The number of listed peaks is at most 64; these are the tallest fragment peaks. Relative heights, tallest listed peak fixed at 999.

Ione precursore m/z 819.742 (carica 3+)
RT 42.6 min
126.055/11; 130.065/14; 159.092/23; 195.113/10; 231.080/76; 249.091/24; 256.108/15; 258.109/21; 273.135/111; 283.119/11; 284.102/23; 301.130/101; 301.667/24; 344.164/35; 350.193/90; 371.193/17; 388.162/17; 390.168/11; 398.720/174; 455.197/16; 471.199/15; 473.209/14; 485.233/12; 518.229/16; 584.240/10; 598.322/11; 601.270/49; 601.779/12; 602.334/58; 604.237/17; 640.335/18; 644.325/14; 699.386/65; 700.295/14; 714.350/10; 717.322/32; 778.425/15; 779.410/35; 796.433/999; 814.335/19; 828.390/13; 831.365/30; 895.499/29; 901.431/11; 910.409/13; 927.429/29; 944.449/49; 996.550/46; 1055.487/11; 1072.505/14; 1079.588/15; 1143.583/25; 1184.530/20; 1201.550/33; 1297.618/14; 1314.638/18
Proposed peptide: NWSTDLNIQEIM(+15.99)TVPPPSVSGR (firm, 99%)
Calculated mass: 2456.2006 Da | Bond coverage: 14 of 21 | Protein match: TraB domain-containing protein (TRABD, Q9H4I3) | Location: 307-328 | Stretches of unproven order: N1-W2, T4-D5, P17-R22
Peak labels:
126.055/11 = n/a; 130.065/14 = n/a; 159.092/23 = Imm-W; 195.113/10 = internal-PP; 231.080/76 = internal-M(+15.99)T-H2O; 249.091/24 = internal-M(+15.99)T; 256.108/15 = n/a; 258.109/21 = internal-QE; 273.135/111 = a(2); 283.119/11 = b(2)-H2O; 284.102/23 = b(2)-NH3; 301.130/101 = b(2); 301.667/24 = y(6)^2; 344.164/35 = n/a; 350.193/90 = y(7)^2; 371.193/17 = internal-IQE; 388.162/17 = b(3); 390.168/11 = internal-EIM(+15.99); 398.720/174 = y(8)^2; 455.197/16 = n/a; 471.199/15 = b(4)-H2O; 473.209/14 = n/a; 485.233/12 = internal-NIQE; 518.229/16 = internal-QEIM(+15.99); 584.240/10 = n/a; 598.322/11 = n/a; 601.270/49 = n/a; 601.779/12 = n/a; 602.334/58 = n/a; 604.237/17 = b(5); 640.335/18 = n/a; 644.325/14 = n/a; 699.386/65 = y(7); 700.295/14 = b(6)-NH3; 714.350/10 = n/a; 717.322/32 = b(6); 778.425/15 = y(8)-H2O; 779.410/35 = y(8)-NH3; 796.433/999 = y(8); 814.335/19 = b(7)-NH3; 828.390/13 = n/a; 831.365/30 = b(7); 895.499/29 = y(9); 901.431/11 = n/a; 910.409/13 = n/a; 927.429/29 = b(8)-NH3; 944.449/49 = b(8); 996.550/46 = y(10); 1055.487/11 = b(9)-NH3; 1072.505/14 = b(9); 1079.588/15 = y(11)-CH4SO; 1143.583/25 = y(11); 1184.530/20 = b(10)-NH3; 1201.550/33 = b(10); 1297.618/14 = b(11)-NH3; 1314.638/18 = b(11)

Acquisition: The sample was sourced from Homo sapiens. Digested with trypsin. Fragmentation = HCD.